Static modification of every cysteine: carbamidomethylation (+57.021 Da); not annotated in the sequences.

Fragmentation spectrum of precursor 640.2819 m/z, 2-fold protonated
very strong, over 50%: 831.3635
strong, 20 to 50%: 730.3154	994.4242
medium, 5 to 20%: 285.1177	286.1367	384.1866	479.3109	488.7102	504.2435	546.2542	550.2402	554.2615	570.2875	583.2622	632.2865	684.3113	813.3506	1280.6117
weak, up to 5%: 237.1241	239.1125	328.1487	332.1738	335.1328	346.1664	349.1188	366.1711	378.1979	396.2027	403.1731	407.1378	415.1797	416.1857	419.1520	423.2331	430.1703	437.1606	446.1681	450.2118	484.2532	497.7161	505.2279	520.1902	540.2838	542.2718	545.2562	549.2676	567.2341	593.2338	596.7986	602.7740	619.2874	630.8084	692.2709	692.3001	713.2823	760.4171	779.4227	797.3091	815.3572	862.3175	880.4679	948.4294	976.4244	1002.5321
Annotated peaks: 285.12 = y2, 384.19 = y3, 570.29 = y5, 730.32 = y6, 831.36 = y7, 416.19 = y7(2+), 994.42 = y8, 497.72 = y8(2+), 554.26 = y9(2+), 286.14 = b3, 797.31 = b7, 366.17 = y3-H2O, 813.35 = y7-H2O, 976.42 = y8-H2O, 488.71 = y8-H2O(2+), 545.26 = y9-H2O(2+), 692.27 = b6-H2O, 349.12 = int. TCS, 378.20 = int. IYT, 423.23 = int. SVVH
Top candidate: GDIYTCSVVHE
Assignment confidence: 0.99
Elemental formula: C54H82N14O20S
Theoretical neutral mass: 1278.5551 Da
Mass error: -4.5 ppm
Backbone bonds with an ion: 8 of 10
Peptide ends: one end was not made by the enzyme
Residues whose order the peaks leave open: G1-D2, H10-E11

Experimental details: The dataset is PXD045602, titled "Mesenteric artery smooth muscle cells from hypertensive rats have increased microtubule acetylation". Sample species: Rattus norvegicus. Sample conditions: material: mesenteric artery; extract: anti-acetylated tubulin immunoprecipitation, trypsin and Glu-C digest. Enzyme: trypsin. Spectra were acquired on timsTOF Pro. These are deconvoluted peaks, so an ion of higher charge, the precursor included, can appear at its 1+ m/z.